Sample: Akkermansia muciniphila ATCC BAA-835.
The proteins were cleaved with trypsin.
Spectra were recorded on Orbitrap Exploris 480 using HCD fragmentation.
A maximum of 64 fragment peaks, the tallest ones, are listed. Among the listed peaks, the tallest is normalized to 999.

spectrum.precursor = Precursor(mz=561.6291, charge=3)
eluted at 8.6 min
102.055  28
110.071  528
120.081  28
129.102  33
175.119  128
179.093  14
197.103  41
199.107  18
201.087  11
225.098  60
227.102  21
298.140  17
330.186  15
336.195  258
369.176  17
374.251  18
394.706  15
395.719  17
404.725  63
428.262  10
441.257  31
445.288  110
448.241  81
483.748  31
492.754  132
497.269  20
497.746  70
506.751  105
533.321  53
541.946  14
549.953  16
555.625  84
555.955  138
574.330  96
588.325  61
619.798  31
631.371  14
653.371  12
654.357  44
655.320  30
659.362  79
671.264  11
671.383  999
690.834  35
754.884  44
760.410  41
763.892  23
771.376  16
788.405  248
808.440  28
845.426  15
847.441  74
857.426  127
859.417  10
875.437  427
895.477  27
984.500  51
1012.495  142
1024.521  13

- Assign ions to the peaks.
  102.055 = imm. E, 110.071 = imm. H, 120.081 = b2-NH3++, 175.119 = y1, 197.103 = internal-SH-CO, 199.107 = internal-PE-CO, 201.087 = internal-AE, 225.098 = internal-SH, 227.102 = internal-PE, 298.140 = internal-PEA, 330.186 = b6++, 336.195 = y6++, 369.176 = internal-PEAA, 374.251 = y3, 394.706 = b7++, 395.719 = y7-H2O++, 404.725 = y7++, 428.262 = y4-NH3, 441.257 = b4, 445.288 = y4, 448.241 = y8++, 497.269 = internal-PEAAK, 497.746 = b9-H2O++, 506.751 = b9++, 555.625 = p-H2O+++, 555.955 = p-NH3+++, 574.330 = y5, 588.325 = b5, 619.798 = b11++, 631.371 = a6, 653.371 = y6-H2O, 654.357 = y6-NH3, 655.320 = b12++, 659.362 = b6, 671.383 = y6, 690.834 = b13++, 754.884 = b14++, 760.410 = a7, 763.892 = y14++, 771.376 = b7-NH3, 788.405 = b7, 808.440 = y7, 847.441 = a8, 857.426 = b8-H2O, 875.437 = b8, 895.477 = y8, 984.500 = a9, 1012.495 = b9, 1024.521 = y9

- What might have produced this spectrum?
  RVNAFAESHPEAAKR
Estimated confidence: 99%

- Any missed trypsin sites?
  2: after R1 and K14.

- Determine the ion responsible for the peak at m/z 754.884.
  The peak at m/z 754.884 belongs to b14++, i.e. the first 14 residues (RVNAFAESHPEAAK), charge 2+.

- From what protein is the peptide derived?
  LL-diaminopimelate aminotransferase (Amuc_1185, B2URC5), residues 141 to 155.